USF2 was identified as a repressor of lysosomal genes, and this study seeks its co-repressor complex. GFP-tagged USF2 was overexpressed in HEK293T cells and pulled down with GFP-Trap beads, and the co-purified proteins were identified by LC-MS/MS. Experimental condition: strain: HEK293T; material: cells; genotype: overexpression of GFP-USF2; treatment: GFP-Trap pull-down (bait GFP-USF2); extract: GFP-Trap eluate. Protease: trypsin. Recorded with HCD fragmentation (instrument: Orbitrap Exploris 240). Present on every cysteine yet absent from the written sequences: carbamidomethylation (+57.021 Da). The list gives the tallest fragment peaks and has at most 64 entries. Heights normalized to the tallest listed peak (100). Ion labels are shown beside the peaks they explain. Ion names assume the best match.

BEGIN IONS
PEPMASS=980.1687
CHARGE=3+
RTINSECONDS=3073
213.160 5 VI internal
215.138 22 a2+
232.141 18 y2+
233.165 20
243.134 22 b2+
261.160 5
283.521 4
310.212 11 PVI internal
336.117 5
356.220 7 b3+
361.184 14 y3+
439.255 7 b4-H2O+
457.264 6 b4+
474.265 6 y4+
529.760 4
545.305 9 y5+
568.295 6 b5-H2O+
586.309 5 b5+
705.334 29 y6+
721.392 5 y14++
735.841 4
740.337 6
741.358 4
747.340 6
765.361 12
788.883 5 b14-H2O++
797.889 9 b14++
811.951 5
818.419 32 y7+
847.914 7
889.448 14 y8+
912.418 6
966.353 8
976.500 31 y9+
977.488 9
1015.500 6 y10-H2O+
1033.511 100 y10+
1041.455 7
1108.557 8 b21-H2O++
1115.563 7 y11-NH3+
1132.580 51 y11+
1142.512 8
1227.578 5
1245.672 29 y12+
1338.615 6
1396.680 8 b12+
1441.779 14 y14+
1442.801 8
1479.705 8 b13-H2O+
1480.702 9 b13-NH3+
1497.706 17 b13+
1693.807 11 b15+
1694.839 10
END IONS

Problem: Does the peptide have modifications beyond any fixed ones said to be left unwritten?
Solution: Negative.

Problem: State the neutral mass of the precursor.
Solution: In daltons, 2937.484, from (m/z − 1.00728) × 3.

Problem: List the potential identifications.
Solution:
  ELLTEFGYKGEETPVIVGSALCALEGR (99%)

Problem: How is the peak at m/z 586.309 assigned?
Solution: m/z 586.309 is due to b5+, that is, the first 5 residues (ELLTE), charge 1+.

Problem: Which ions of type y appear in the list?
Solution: y2, y3, y4, y5, y6, y7, y8, y9, y10, y11, y12 and y14.

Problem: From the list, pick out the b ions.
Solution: b2, b3, b4, b5, b12, b13, b14 and b15.

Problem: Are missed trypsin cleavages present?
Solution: 1 in total, after K9.